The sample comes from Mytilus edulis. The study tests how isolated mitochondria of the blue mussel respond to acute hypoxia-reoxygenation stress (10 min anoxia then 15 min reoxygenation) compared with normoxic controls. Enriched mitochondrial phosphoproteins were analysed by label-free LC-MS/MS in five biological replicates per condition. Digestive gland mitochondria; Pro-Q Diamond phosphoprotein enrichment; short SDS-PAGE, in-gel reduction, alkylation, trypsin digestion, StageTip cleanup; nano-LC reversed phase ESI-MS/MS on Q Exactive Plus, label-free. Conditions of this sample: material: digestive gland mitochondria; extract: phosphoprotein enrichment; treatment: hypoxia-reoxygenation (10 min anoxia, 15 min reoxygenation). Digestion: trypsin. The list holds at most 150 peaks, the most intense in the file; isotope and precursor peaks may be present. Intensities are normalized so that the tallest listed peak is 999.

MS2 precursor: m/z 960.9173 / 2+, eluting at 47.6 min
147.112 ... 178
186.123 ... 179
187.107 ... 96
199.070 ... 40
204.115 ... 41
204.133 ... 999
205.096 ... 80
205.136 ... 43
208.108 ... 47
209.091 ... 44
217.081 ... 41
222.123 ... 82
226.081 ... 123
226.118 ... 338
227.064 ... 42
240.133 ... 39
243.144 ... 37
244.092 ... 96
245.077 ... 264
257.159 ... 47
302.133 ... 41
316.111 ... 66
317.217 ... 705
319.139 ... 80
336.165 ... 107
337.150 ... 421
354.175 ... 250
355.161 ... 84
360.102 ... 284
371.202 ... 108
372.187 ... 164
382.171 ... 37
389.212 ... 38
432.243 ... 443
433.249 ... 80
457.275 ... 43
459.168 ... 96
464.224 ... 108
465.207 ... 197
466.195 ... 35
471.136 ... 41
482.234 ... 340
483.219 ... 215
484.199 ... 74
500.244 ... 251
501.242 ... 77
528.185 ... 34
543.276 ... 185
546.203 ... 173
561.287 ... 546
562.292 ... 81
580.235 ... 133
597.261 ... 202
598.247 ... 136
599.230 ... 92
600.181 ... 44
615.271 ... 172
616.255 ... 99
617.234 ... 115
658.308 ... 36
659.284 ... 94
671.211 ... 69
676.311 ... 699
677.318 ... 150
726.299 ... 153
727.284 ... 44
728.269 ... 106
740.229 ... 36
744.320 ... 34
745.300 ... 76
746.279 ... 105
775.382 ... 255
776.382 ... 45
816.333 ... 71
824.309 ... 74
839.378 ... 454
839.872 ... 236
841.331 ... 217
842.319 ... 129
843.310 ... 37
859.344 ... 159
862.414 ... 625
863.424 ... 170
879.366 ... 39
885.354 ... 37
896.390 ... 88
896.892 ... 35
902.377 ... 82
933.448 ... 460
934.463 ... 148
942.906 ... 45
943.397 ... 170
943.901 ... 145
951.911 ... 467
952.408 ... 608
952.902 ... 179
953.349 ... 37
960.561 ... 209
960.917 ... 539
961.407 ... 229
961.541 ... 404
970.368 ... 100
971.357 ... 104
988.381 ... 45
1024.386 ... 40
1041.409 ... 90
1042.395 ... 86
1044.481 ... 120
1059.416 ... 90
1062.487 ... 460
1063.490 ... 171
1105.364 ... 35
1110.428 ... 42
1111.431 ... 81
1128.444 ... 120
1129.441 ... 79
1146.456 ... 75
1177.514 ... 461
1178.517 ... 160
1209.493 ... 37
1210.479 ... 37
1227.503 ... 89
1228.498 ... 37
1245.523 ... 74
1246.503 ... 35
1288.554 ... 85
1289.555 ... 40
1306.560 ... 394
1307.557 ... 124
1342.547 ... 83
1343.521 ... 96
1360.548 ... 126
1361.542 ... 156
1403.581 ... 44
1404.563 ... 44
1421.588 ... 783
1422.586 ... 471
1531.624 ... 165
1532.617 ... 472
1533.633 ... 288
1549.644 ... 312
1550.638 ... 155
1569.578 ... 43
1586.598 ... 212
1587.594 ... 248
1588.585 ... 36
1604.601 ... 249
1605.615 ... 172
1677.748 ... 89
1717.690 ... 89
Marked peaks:
147.112,y1+
204.133,y2+
317.217,y3+
432.243,y4+
561.287,y5+
676.311,y6+
775.382,y7+
862.414,y8+
933.448,y9+
1062.487,y10+
1177.514,y11+
1306.560,y12+
1421.588,y13+
1549.644,y14+
1677.748,y15+
839.378,y15++
896.390,y16++
244.092,b2+
372.187,b3+
500.244,b4+
615.271,b5+
744.320,b6+
859.344,b7+
988.381,b8+
1059.416,b9+
1146.456,b10+
1245.523,b11+
1360.548,b12+
745.300,b13++
1604.601,b14+
1717.690,b15+
186.123,y2-H2O+
187.107,y2-NH3+
543.276,y5-H2O+
658.308,y6-H2O+
659.284,y6-NH3+
1044.481,y10-H2O+
1288.554,y12-H2O+
1403.581,y13-H2O+
1404.563,y13-NH3+
1531.624,y14-H2O+
1532.617,y14-NH3+
226.081,b2-H2O+
227.064,b2-NH3+
354.175,b3-H2O+
355.161,b3-NH3+
482.234,b4-H2O+
483.219,b4-NH3+
597.261,b5-H2O+
598.247,b5-NH3+
726.299,b6-H2O+
727.284,b6-NH3+
841.331,b7-H2O+
842.319,b7-NH3+
970.368,b8-H2O+
971.357,b8-NH3+
1041.409,b9-H2O+
1042.395,b9-NH3+
1128.444,b10-H2O+
1227.503,b11-H2O+
1342.547,b12-H2O+
1343.521,b12-NH3+
1586.598,b14-H2O+
1587.594,b14-NH3+
951.911,prec-H2O++
952.408,prec-NH3++
960.917,prec++
217.081,internal DE-CO
243.144,internal NK
245.077,internal DE
257.159,internal KQ
302.133,internal SVD
316.111,internal DEA
360.102,internal DED
371.202,internal NKQ
459.168,internal VDED
205.136,y2+ iso1
433.249,y4+ iso1
562.292,y5+ iso1
677.318,y6+ iso1
776.382,y7+ iso1
839.872,y15++ iso1
863.424,y8+ iso1
896.892,y16++ iso1
952.902,prec-NH3++ iso1
1063.490,y10+ iso1
1129.441,b10-H2O+ iso1
1178.517,y11+ iso1
1228.498,b11-H2O+ iso1
1289.555,y12-H2O+ iso1
1307.557,y12+ iso1
1361.542,b12+ iso1
1422.586,y13+ iso1
1533.633,y14-NH3+ iso1
1550.638,y14+ iso1
1588.585,b14-NH3+ iso1
1605.615,b14+ iso1
Putative IDs:
#1 ENKQDEDEASVDEDIGK: confident
Modifications: none; Chemical formula: C76H121N21O37; Precursor error: -1.7 ppm; Explained intensity: 80%; Cleavages seen: 16 of 16; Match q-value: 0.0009; Organism: Mytilus edulis; Termini: one end was not made by the enzyme; Order taken from the database: none